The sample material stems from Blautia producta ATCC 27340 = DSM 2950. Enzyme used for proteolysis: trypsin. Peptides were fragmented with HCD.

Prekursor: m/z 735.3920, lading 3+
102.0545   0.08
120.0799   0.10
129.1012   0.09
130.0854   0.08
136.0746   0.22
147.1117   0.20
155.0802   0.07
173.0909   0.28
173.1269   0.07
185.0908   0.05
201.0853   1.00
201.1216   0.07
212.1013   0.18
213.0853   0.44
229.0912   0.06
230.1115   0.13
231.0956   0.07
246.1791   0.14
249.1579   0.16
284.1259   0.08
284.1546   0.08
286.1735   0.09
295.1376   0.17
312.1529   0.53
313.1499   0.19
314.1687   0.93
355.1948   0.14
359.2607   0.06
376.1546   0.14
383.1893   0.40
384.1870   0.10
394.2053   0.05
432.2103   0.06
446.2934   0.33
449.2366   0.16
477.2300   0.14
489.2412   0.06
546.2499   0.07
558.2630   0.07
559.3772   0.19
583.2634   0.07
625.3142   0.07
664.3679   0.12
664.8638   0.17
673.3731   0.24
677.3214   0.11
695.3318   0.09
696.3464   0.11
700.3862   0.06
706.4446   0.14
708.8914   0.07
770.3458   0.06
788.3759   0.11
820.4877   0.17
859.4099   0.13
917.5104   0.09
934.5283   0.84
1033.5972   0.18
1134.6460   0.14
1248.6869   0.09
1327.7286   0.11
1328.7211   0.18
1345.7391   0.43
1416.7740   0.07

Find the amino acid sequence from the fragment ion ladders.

The neutral mass of the precursor (m/z 735.3920, 3+) is 2203.154 Da.

We read the y series from the C-terminus, starting from water plus a proton (19.018):
y1 147.1117: +128.0939 = K
y2 246.1791: +99.0674 = V
y3 359.2607: +113.0816 = L/I
y4 446.2934: +87.0327 = S
y5 559.3772: +113.0838 = L/I
y6 706.4446: +147.0674 = F
y7 820.4877: +114.0431 = N
y8 934.5283: +114.0406 = N
y9 1033.5972: +99.0689 = V
y10 1134.6460: +101.0488 = T
y11 1248.6869: +114.0409 = N
y12 1345.7391: +97.0522 = P
y13 1416.7740: +71.0349 = A
From: last y ion; to: whole peptide (MH+); difference: 787.39 = a gap (residues unknown)

b ions, from the N-terminus, starting at a proton (1.007):
b2 201.0853: +200.0780 = a gap, perhaps A + E, or C + P
b3 314.1687: +113.0834 = L/I
b4 477.2300: +163.0613 = Y
b 788.3759: +311.1459 = a gap (residues unknown)
b 859.4099: +71.0340 = A

These steps get as far as (200.0780 Da)LY(311.1459 Da)APNTVNNFLSLVK, leaving the gaps open. L stands for leucine or isoleucine, which have the same mass.

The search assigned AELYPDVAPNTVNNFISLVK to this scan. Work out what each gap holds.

The gap of 200.0780 is AE, calculated 200.080.
The gap of 311.1459 is PDV, calculated 311.148.
The whole peptide comes to 2203.152 Da, against 2203.154 measured.

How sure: very high, 99%
Assignments:
147.1117: y(1) +K
246.1791: y(2) +V
359.2607: y(3) +L
446.2934: y(4) +S
559.3772: y(5) +I
706.4446: y(6) +F
820.4877: y(7) +N
934.5283: y(8) +N
1033.5972: y(9) +V
1134.6460: y(10) +T
1248.6869: y(11) +N
1345.7391: y(12) +P
673.3731: y(12)++
1416.7740: y(13) +A
708.8914: y(13)++
201.0853: b(2) +AE
314.1687: b(3) +L
477.2300: b(4) +Y
788.3759: b(7) +PDV
859.4099: b(8) +A
129.1012: y(1)-H2O
130.0854: y(1)-NH3
917.5104: y(8)-NH3
1327.7286: y(12)-H2O
1328.7211: y(12)-NH3
664.3679: y(12)-H2O++
664.8638: y(12)-NH3++
173.0909: a(2)
286.1735: a(3)
449.2366: a(4)
173.1269: int TV-CO
185.0908: int PD-CO
201.1216: int TV
212.1013: int PN
213.0853: int PD
229.0912: int NN
295.1376: int PNT-H2O
312.1529: int PDV
313.1499: int PNT
383.1893: int PDVA
384.1870: int APNT
489.2412: int NNFI
102.0545: immonium E
120.0799: immonium F
136.0746: immonium Y